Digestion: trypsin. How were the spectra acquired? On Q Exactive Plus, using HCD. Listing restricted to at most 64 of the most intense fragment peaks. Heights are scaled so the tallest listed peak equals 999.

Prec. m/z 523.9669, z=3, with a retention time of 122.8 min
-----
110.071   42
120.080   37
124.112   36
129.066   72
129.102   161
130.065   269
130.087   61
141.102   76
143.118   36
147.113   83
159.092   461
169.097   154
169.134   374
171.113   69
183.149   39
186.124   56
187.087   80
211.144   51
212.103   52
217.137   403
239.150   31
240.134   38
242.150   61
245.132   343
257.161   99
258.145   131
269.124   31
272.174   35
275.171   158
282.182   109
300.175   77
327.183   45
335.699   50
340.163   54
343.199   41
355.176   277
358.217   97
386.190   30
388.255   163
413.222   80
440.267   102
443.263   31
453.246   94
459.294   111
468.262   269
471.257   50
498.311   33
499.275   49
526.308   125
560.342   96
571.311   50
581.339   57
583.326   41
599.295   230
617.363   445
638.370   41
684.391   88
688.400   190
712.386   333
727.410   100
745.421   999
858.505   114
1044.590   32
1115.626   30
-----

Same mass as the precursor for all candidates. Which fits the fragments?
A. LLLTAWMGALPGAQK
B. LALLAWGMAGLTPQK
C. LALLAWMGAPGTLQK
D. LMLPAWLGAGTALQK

Candidate D. Matching the b and y ions to the spectrum gives 3 for A, 2 for B, 3 for C and 15 for D.

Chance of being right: 99%
Fragment annotation:
ion	m/z
int(GA)	129.066
y1-H2O	129.102
y1-NH3	130.087
int(PA-CO)	141.102
int(LG-CO)	143.118
y1	147.113
W immonium	159.092
int(PA)	169.097
int(LG)	171.113
int(LP-CO)	183.149
int(LP)	211.144
a2	217.137
int(LQ)	242.150
b2	245.132
y2-H2O	257.161
y2-NH3	258.145
y2	275.171
int(LPA)	282.182
y7-H2O(2+)	335.699
int(GTAL)	343.199
int(PAW)	355.176
b3	358.217
y3	388.255
int(MLPA)	413.222
y4	459.294
int(LPAW)	468.262
a5	498.311
b5	526.308
y5	560.342
y6	617.363
a6	684.391
y7	688.400
b6	712.386
y8-H2O	727.410
y8	745.421
y9	858.505
y10	1044.590
y11	1115.626